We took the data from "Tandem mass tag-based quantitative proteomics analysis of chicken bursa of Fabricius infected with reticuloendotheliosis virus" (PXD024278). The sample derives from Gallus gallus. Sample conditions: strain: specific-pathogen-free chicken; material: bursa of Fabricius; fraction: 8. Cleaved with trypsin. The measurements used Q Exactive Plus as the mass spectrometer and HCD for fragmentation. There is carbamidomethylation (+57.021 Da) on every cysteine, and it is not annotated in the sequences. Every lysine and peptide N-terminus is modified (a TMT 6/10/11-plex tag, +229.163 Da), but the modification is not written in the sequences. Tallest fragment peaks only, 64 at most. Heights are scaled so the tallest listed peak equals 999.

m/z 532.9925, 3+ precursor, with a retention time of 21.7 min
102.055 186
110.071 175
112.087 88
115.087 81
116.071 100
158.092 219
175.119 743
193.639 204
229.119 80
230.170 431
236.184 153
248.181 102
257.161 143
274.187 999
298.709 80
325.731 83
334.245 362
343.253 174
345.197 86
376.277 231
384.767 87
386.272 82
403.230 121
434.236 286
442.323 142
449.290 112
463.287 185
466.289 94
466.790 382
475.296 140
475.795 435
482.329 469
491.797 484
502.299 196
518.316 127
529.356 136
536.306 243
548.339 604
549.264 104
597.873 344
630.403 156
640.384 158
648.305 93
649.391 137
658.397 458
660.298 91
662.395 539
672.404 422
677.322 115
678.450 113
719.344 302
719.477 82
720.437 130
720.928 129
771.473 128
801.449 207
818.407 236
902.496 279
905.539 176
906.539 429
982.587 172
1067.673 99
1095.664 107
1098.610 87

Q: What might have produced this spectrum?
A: RLPVTEGIVEVR
Match confidence: high, 99%

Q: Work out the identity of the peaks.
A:
| m/z | ion |
|---|---|
| 175.119 | y1+ |
| 274.187 | y2+ |
| 403.230 | y3+ |
| 502.299 | y4+ |
| 672.404 | y6+ |
| 801.449 | y7+ |
| 902.496 | y8+ |
| 1098.610 | y10+ |
| 386.272 | b1+ |
| 193.639 | b1++ |
| 298.709 | b3++ |
| 463.287 | b6++ |
| 982.587 | b7+ |
| 491.797 | b7++ |
| 1095.664 | b8+ |
| 548.339 | b8++ |
| 597.873 | b9++ |
| 662.395 | b10++ |
| 158.092 | y1-NH3+ |
| 257.161 | y2-NH3+ |
| 482.329 | b2-NH3+ |
| 678.450 | b4-NH3+ |
| 1067.673 | a8+ |
| 229.119 | internal-VE |
| 102.055 | imm E |
| 112.087 | imm R-NH3 |
| 230.170 | cleaved tag |